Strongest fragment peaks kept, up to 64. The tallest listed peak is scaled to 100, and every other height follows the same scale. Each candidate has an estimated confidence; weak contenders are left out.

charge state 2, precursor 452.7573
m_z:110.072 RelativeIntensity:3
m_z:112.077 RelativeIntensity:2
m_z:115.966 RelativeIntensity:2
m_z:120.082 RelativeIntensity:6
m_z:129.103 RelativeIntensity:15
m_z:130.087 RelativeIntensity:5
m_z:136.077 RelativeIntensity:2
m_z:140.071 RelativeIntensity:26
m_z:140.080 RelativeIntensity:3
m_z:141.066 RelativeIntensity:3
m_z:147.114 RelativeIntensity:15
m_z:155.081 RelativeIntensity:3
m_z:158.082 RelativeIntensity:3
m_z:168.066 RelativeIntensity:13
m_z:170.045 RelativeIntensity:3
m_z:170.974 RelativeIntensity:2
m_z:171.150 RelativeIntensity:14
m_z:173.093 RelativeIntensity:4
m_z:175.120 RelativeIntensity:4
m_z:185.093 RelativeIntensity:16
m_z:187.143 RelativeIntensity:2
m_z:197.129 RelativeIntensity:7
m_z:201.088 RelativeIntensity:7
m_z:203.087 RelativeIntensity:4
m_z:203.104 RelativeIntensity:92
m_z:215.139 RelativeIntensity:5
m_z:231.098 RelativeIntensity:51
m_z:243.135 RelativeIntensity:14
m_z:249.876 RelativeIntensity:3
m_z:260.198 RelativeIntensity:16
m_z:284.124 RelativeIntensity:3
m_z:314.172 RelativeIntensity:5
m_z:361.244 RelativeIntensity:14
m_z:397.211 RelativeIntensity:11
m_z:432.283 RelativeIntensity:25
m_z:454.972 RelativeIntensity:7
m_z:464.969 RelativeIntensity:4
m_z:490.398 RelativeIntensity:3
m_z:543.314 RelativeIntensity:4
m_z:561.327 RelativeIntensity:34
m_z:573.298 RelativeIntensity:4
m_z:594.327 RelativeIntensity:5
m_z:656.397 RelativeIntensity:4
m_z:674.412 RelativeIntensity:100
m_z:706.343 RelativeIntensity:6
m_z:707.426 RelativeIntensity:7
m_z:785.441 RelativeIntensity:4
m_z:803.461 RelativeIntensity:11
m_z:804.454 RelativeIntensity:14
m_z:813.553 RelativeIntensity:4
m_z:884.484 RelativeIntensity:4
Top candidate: TELEATLK - 99%
Monoisotopic mass: 903.4913 Da
Precursor error: +9.6 ppm
Bond coverage: 7 of 7
Protein: Protein BCAP (ODF2L, Q9ULJ1)
Observed mass: 903.500 Da
Order not shown by the fragments: none
Peak labels:
| m/z | ion |
|---|---|
| 129.10 | y1-H2O+ |
| 130.09 | y1-NH3+ |
| 147.11 | y1+ |
| 155.08 | int. AT-H2O |
| 173.09 | int. AT |
| 197.13 | int. TL-H2O |
| 201.09 | int. EA |
| 203.10 | a2+ |
| 215.14 | int. TL |
| 231.10 | b2+ |
| 243.14 | int. EL |
| 260.20 | y2+ |
| 314.17 | int. LEA |
| 361.24 | y3+ |
| 432.28 | y4+ |
| 543.31 | y5-H2O+ |
| 561.33 | y5+ |
| 656.40 | y6-H2O+ |
| 674.41 | y6+ |
| 785.44 | y7-H2O+ |
| 803.46 | y7+ |

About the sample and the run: The specimen is from Homo sapiens. Cleavage enzyme: trypsin. Spectra were acquired by HCD fragmentation.